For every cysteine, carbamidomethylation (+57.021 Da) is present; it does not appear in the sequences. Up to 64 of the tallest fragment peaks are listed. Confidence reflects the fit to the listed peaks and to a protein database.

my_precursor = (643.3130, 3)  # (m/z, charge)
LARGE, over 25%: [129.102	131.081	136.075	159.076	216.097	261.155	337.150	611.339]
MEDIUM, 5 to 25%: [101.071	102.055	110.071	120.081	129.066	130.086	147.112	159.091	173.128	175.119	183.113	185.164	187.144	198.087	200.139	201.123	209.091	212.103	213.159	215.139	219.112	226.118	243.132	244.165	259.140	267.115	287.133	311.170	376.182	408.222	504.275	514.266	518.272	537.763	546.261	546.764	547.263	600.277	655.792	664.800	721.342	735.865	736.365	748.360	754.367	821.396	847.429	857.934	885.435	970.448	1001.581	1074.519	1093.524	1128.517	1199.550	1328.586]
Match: SAGASIIEAGTSESYKN[Deamidated]NK - fairly confident; alternatively SAGASIIEAGTSESYKNN[Deamidated]K - doubtful
Mods: deamidation on N17
Elemental formula: C80H130N22O33
Calculated mass: 1926.9171 Da
Intensity explained: 62%
Backbone bonds with an ion: 13 of 18
From protein: SUN domain-containing protein 3 (SUN3, Q8TAQ9)
Position in protein: 191-209
Species: Homo sapiens
Measured neutral mass: 1926.917 Da
Stretches of unproven order: S1-A2, S5-I6, G10-T11, S12-E13, S14-Y15
Marked peaks for the leading candidate:
int. AG-CO	101.07
Imm-E	102.06
int. AG	129.07
y1-H2O	129.10
y1-NH3	130.09
y2 2+	131.08
Imm-Y	136.08
y1	147.11
b2	159.08
int. SI-CO	173.13
int. SI-H2O	183.11
b3-H2O	198.09
int. SI	201.12
int. IE-CO	215.14
b3	216.10
int. IE	243.13
a4	259.14
y2	261.16
b4	287.13
y3	376.18
y4	504.28
y11 2+	600.28
y12-H2O 2+	655.79
y12 2+	664.80
y13 2+	721.34
y6-H2O	736.37
y6	754.37
y15 2+	821.40
y17 2+	885.44
y8	970.45
y10	1128.52
y11	1199.55
y12	1328.59

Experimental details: This one is from Homo sapiens. The sample: material: ejaculated spermatozoa. Digestion of the proteins employed trypsin. The peptide ions were fragmented by HCD.